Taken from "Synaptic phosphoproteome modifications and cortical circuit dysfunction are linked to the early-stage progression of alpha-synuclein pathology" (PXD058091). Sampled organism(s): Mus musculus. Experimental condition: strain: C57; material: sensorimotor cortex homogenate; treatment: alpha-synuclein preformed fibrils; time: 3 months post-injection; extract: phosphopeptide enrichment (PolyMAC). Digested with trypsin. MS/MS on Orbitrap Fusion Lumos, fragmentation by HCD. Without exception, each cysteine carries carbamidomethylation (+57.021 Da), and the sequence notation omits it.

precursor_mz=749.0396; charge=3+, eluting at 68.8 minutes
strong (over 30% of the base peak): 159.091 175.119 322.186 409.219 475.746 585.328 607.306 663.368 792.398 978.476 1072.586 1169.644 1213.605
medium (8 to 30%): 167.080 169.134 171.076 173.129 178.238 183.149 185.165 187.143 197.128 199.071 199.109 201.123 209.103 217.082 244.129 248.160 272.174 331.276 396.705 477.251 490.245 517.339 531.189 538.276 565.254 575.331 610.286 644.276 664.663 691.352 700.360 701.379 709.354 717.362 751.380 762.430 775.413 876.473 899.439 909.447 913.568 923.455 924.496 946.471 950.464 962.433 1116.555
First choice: AHLSNSVT(+79.97)WPPVNVGSATVTK
How sure: likely
Lower-ranked matches: AHLSNS(+79.97)VTWPPVNVGSATVTK (long shot)
Species: Mus musculus
Identified fragments (first sequence): y2 at 248.160; y7 at 663.368; y8 at 762.430; y9 at 876.473; y11 at 1072.586; y12 at 1169.644; y12++ at 585.328; b2 at 209.103; b3 at 322.186; b4 at 409.219; b6 at 610.286; b7 at 709.354; b7-H2O at 691.352; b8-H3PO4 at 792.398; b8-H3PO4++ at 396.705; b9-H3PO4 at 978.476; b10-H3PO4++ at 538.276; internal PV-CO at 169.134; internal LS-CO at 173.129; internal PV at 197.128; internal LS at 201.123; internal VGS at 244.129; imm. W at 159.091